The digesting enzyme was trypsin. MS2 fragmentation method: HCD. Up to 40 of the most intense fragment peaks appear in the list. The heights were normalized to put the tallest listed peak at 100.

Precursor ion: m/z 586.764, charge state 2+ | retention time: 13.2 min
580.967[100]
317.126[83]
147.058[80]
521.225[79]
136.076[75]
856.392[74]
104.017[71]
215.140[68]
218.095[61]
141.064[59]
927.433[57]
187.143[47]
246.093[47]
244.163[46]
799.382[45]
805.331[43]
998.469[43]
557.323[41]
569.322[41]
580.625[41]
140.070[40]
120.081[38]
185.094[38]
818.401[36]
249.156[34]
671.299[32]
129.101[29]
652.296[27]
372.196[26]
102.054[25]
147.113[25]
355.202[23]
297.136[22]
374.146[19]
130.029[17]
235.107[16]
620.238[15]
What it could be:
  C(+71.04)AAGFEYGQR (0.90)
Modifications: propionamide on C1
Elemental formula: C50H73N15O16S
Theoretical neutral mass: 1171.5080 Da
Intensity explained: 45%
Backbone bonds with an ion: 5 of 9
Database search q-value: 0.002
Measured neutral mass: 1171.513 Da
Fragment annotation: 652.296 y5 | 799.382 y6 +F | 856.392 y7 +G | 927.433 y8 +A | 998.469 y9 +A | 246.093 b2 +C(+71.04)A | 317.126 b3 +A | 374.146 b4 +G | 521.225 b5 +F | 147.058 a1 | 218.095 a2 | 102.054 imm(E) | 120.081 imm(F) | 136.076 imm(Y)